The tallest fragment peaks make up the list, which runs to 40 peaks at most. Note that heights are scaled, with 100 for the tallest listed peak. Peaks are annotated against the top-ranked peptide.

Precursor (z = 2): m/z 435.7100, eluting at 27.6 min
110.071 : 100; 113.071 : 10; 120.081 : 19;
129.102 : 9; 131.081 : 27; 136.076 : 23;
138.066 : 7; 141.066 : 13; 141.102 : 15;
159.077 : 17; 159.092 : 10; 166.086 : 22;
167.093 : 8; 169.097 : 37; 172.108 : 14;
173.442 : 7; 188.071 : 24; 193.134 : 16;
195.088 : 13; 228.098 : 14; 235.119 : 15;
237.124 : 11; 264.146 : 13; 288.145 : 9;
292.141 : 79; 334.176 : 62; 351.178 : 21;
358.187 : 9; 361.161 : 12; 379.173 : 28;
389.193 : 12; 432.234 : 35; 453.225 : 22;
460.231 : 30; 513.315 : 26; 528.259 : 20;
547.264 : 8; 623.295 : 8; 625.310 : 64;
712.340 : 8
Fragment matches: 110.07: imm H; 120.08: imm F; 131.08: a2; 141.07: b2-H2O; 141.10: int(PA-CO); 159.08: b2; 166.09: y1; 167.09: int(GH-CO); 169.10: int(PA); 195.09: int(GH); 228.10: b3-H2O; 235.12: int(HP); 237.12: y2; 292.14: int(PGH); 334.18: y3; 379.17: int(SPGH); 389.19: int(PGHP); 453.23: y4-H2O; 460.23: int(PGHPA); 528.26: y5; 625.31: y6; 712.34: y7
Hits:
1. ASSPGHPAF (0.99)
Chemical formula: C39H55N11O12
Monoisotopic mass: 869.4032 Da
Error: +2.6 ppm
Share of listed intensity explained: 71%
Bond coverage: 6 of 8
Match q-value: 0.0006
Protein: Protein FAM117A (FAM117A, Q9C073)
Location: 304-312
Species: Homo sapiens
Residues whose order the peaks leave open: A1-S2, G5-H6

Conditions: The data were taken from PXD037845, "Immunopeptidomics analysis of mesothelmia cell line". Organism of origin: Homo sapiens. Peptides analyzed as is, no protease digest. Mass spectrometer: Orbitrap Fusion.